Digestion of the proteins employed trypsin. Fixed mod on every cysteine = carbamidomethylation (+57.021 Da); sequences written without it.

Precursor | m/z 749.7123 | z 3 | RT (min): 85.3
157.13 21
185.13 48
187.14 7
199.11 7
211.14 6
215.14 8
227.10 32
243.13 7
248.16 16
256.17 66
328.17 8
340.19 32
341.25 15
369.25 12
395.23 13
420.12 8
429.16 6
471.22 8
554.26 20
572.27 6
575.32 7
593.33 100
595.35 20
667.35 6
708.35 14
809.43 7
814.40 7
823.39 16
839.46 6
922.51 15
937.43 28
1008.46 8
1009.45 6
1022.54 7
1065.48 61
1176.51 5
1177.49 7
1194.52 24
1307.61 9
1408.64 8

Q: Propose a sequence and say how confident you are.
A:
1. LAALPEIMTLEGANDDPTFTK | 0.99

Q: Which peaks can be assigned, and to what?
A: y2 +TK (248.16); y3 +F (395.23); y5 +PT (593.33); y6 +D (708.35); y7 +D (823.39); y8 +N (937.43); y9 +A (1008.46); y10 +G (1065.48); y11 +E (1194.52); y12 +L (1307.61); b2 +LA (185.13); b3 +A (256.17); b4 +L (369.25); b6 +PE (595.35); b8 +IM (839.46); y5-H2O (575.32); y11-H2O (1176.51); y11-NH3 (1177.49); b9-H2O (922.51); a4 (341.25); int TL-CO (187.14); int PT (199.11); int LP (211.14); int TL (215.14); int PE (227.10); int EI (243.13); int LPE (340.19); int DDPT (429.16); int PEIM (471.22); int PEIMT (572.27)

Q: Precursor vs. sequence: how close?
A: Calculated m/z: 749.7120; error: +0.5 ppm.

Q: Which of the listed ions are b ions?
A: b2, b3, b4, b6 and b8.